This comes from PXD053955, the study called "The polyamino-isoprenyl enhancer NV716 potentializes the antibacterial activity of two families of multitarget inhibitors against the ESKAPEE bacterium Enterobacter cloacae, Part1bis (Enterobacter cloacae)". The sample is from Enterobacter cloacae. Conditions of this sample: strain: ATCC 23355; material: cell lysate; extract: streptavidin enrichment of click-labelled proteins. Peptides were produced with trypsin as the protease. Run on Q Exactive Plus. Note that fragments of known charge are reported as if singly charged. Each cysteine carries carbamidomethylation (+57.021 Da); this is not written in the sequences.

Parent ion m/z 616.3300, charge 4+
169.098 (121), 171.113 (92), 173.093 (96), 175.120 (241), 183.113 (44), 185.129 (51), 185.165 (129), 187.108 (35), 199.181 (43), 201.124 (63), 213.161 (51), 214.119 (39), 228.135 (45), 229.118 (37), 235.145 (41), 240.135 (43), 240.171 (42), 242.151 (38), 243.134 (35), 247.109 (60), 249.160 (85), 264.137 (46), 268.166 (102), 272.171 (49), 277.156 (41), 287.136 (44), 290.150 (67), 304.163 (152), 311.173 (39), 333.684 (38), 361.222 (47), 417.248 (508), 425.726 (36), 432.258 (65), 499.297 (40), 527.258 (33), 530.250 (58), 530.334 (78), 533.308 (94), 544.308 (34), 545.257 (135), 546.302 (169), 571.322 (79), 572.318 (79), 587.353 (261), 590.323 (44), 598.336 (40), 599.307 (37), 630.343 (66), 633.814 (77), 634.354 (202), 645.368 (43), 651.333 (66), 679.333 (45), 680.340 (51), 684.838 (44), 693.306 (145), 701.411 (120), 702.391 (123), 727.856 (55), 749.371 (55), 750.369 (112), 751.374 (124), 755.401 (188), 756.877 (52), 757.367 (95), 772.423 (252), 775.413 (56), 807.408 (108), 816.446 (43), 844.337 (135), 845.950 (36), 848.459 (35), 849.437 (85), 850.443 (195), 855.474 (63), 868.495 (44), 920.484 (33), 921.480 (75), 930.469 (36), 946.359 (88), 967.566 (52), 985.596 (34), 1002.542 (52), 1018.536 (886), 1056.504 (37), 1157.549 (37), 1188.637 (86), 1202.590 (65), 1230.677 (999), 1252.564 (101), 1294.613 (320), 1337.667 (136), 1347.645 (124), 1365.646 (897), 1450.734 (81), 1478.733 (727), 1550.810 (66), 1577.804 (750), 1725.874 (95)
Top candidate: IYTGHEILDDHAIVIANGLIER - 99%
Calculated monoisotopic mass: 2461.2965 Da; Intensity explained: 43%; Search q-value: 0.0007; Residues the ladder does not order: I1-Y2, T3-D10, A16-N17
Matched peaks:
171.113: internal-GL
175.120: y1
185.129: internal-AI
185.165: internal-IV-CO
201.124: internal-LD-CO
213.161: internal-IV
229.118: internal-LD
243.134: internal-EI
249.160: a2
277.156: b2
287.136: y2-NH3
304.163: y2
417.248: y3
530.334: y4
587.353: y5
702.391: y13-NH3^2
755.401: y7-NH3
816.446: y15-NH3^2
845.950: b15^2
868.495: y8-NH3
967.566: y9-NH3
1157.549: b10
1294.613: b11
1347.645: b12-H2O
1365.646: b12
1450.734: a13
1478.733: b13
1577.804: b14